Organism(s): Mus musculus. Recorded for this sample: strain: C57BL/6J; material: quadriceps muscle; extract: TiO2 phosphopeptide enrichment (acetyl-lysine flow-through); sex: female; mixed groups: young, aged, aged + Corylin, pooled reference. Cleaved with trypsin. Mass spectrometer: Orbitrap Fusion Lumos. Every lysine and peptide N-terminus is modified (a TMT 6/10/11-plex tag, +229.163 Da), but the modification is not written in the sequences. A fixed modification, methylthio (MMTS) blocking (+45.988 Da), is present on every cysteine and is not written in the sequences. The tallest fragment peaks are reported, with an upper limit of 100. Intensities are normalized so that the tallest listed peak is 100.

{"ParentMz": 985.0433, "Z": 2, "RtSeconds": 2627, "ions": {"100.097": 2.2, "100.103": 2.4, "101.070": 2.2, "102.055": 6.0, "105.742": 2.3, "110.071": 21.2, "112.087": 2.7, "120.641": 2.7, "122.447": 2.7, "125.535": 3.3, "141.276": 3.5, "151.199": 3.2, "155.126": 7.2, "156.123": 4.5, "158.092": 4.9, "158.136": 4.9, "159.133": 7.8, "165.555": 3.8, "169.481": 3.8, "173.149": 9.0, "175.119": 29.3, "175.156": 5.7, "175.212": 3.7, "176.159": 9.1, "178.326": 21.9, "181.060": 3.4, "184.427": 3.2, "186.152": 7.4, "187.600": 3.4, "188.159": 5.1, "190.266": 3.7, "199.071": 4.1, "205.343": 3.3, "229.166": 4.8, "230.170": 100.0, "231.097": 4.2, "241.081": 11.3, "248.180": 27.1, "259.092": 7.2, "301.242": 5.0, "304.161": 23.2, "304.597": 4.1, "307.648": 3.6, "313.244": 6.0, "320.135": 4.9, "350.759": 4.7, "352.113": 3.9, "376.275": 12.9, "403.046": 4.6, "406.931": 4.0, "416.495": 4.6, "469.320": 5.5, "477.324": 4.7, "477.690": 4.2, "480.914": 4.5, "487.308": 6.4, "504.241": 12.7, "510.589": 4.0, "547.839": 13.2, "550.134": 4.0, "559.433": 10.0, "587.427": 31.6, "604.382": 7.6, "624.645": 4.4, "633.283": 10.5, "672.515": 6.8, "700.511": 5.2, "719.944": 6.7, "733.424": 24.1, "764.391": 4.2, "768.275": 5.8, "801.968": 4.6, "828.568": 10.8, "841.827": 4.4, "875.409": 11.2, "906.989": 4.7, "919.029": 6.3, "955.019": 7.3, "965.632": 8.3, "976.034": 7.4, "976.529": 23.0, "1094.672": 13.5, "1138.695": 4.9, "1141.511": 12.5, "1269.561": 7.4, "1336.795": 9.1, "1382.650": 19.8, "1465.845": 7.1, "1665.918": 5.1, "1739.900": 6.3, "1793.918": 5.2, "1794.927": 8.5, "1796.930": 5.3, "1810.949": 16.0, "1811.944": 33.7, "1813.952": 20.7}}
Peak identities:
101.070: Q immonium
102.055: E immonium
110.071: H immonium
112.087: R-NH3 immonium
158.092: y1-NH3
175.119: y1
230.170: cleaved tag
304.161: y2
504.241: y4
559.433: a1
587.427: b1
604.382: b6++
633.283: y5
672.515: a2
700.511: b2
733.424: b8++
828.568: b3
875.409: y7
965.632: b4
976.034: precursor-H2O++
976.529: precursor-NH3++
1094.672: b5
1141.511: y9
1269.561: y10
1336.795: b7
1382.650: y11
1465.845: b8
1665.918: b10
Interpretation: KIQHELEEAEER - about even; alternatively KLQHELEEAEER - about even
Leucine and isoleucine cannot be told apart here.